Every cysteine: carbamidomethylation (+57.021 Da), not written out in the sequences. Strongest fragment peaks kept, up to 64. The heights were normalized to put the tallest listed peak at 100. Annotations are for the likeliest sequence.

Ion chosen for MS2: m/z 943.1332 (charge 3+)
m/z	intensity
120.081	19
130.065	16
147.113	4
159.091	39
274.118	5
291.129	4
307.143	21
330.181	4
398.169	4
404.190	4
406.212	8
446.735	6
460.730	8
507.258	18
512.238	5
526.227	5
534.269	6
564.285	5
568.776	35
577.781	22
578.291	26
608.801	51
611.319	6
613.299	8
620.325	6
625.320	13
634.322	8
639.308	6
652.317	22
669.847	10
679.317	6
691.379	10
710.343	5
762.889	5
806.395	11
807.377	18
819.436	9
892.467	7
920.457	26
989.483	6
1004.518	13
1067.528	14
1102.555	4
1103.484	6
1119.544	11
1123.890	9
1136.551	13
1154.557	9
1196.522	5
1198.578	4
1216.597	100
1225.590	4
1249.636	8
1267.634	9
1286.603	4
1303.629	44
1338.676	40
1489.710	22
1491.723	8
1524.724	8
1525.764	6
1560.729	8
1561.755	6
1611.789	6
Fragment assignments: immonium F = 120.08, y_1+ = 147.11, immonium W = 159.09, internal WS = 274.12, y_2+ = 307.14, internal PDGQ = 398.17, b_7++ = 404.19, y_3+ = 406.21, b_8++ = 460.73, y_4+ = 507.26, internal PDGQQ = 526.23, b_9++ = 534.27, b_5+ = 564.29, b_10-H2O++ = 568.78, b_10++ = 577.78, y_5+ = 578.29, y_11++ = 608.80, b_11-H2O++ = 625.32, b_11++ = 634.32, internal PDGQQL = 639.31, y_12++ = 652.32, b_12++ = 669.85, b_6+ = 679.32, y_6+ = 691.38, b_13++ = 762.89, b_14++ = 806.40, b_7+ = 807.38, y_7+ = 819.44, a_8+ = 892.47, b_8+ = 920.46, y_9+ = 1004.52, b_9+ = 1067.53, y_10+ = 1119.54, b_10-H2O+ = 1136.55, b_10+ = 1154.56, y_11-H2O+ = 1198.58, y_11+ = 1216.60, b_11-H2O+ = 1249.64, b_11+ = 1267.63, y_12-NH3+ = 1286.60, y_12+ = 1303.63, b_12+ = 1338.68, y_13+ = 1489.71, y_14+ = 1560.73, b_14+ = 1611.79
Proposed peptide: LQGHQDQIFSLAWSPDGQQLATVCK
Reliability: 0.99
PTMs: only the fixed ones
Precursor mass error: +0.7 ppm
Explained intensity: 86%
Bonds covered: 19 of 24
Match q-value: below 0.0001
Source protein: Coronin-7 (CORO7, P57737)
Protein positions: 633-657
Precursor neutral mass: 2826.378 Da

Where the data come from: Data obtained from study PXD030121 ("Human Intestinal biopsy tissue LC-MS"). Species of origin: Homo sapiens. The sample: material: colon biopsy tissue; clinical group: severe ulcerative colitis; treatment: none (no infliximab history). The peptides come from proteins digested with trypsin. Spectra were recorded on Orbitrap Exploris 480 using HCD fragmentation.